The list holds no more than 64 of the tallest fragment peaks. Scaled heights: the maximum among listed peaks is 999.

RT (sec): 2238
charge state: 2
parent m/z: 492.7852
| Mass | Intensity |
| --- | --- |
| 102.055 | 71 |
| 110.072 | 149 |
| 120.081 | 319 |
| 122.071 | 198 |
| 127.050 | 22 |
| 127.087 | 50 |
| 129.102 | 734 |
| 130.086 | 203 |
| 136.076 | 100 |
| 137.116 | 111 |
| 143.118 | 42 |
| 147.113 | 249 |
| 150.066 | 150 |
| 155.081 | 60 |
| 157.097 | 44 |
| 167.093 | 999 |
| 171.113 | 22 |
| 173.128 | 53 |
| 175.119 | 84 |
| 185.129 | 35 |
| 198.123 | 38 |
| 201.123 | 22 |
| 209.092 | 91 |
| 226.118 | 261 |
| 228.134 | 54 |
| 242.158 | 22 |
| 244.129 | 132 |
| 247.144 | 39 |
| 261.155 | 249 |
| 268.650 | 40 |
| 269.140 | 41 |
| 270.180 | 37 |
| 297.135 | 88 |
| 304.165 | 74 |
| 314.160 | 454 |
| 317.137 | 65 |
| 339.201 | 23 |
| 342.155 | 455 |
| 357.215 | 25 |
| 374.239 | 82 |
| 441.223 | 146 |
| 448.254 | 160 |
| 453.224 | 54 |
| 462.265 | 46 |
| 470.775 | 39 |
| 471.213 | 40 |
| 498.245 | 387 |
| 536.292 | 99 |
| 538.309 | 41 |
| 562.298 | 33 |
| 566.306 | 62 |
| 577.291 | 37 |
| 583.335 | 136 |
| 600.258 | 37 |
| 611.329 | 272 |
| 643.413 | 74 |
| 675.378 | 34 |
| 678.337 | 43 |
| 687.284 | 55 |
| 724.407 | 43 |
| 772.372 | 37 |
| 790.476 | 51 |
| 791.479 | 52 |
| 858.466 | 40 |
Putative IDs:
* (+57.02)-HFVGILNK	0.60
* H(+57.02)FVGILNK	0.30
The doubt is over which residue is modified.
Observed mass: 983.556 Da
Peak identities for the first candidate:
- immonium H, 110.07
- immonium F, 120.08
- y1-18, 129.10
- y1-17, 130.09
- int. GI-28, 143.12
- y1, 147.11
- int. VG, 157.10
- a1, 167.09
- int. GI, 171.11
- int. LN, 228.13
- y2-17, 244.13
- int. FV, 247.14
- y2, 261.16
- int. VGI, 270.18
- int. FVG, 304.17
- a2, 314.16
- b2, 342.16
- y3-17, 357.22
- y3, 374.24
- b3, 441.22
- b4, 498.25
- a5, 583.34
- b5, 611.33
- y6, 643.41
- b6, 724.41
- y7, 790.48
- y7 13C, 791.48

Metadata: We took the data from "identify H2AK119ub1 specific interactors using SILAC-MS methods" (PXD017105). Organism(s): Homo sapiens. The study seeks nuclear proteins that bind specifically to nucleosomes carrying H2A lysine 119 monoubiquitination. Immobilised unmodified H2A or H2AK119ub1 mononucleosomes were incubated with SILAC light or heavy 293T nuclear extracts, and the pull-downs were combined and analysed in forward and label-swapped reverse experiments, each in duplicate. Enzyme used for proteolysis: trypsin. Which instrument and fragmentation? Q Exactive and HCD.